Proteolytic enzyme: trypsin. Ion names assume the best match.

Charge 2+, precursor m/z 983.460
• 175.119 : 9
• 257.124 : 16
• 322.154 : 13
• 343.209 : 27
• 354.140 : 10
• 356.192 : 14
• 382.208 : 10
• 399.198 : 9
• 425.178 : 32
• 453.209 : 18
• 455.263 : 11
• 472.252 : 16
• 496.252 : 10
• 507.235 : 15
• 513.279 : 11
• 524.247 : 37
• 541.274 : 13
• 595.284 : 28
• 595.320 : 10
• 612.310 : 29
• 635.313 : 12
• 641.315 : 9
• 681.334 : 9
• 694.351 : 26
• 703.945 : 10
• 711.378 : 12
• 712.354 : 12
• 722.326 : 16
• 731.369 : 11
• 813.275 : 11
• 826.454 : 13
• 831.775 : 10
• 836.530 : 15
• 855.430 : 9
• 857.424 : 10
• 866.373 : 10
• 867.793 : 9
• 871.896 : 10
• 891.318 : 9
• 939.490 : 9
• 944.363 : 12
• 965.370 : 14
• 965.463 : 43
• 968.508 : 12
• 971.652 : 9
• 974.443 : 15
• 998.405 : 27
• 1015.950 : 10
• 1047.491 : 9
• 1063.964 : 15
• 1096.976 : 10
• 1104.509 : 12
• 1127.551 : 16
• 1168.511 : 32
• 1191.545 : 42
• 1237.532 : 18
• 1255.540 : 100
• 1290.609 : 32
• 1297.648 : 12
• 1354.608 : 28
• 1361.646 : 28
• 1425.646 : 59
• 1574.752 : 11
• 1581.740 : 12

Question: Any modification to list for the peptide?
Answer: Yes. On the peptide: oxidation on M14 and oxidation on M19.

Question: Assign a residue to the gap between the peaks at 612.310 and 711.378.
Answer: A gap of 99.068 fits valine (V), residue mass 99.068.

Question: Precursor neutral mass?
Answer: That works out to 1964.905 Da: (m/z − 1.00728) × 2.

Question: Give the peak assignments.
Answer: 1255.540 [y11], 1425.646 [y13], 1191.545 [y11-CH4SO], 524.247 [b7-NH3], 1168.511 [y10], 425.178 [b6-NH3], 1290.609 [y12-CH4SO], 612.310 [b8], 1361.646 [y13-CH4SO], 595.284 [b8-NH3], 1354.608 [y12], 998.405 [y8], 694.351 [b9-NH3], 1237.532 [y11-H2O], 257.124 [b3], 722.326 [y6], 507.235 [y4], 322.154 [y2], 541.274 [b7], 711.378 [b9], 1104.509 [y10-CH4SO], 1581.740 [y15], 968.508 [b12], 513.279 [a7], 1574.752 [y16-CH4SO], 855.430 [b11], 175.119 [y1], 1047.491 [y9-CH4SO]

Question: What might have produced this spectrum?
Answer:
  AANAGGVAVSGLEM(ox)SQNAM(ox)R - 99%

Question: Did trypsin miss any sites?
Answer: None were missed.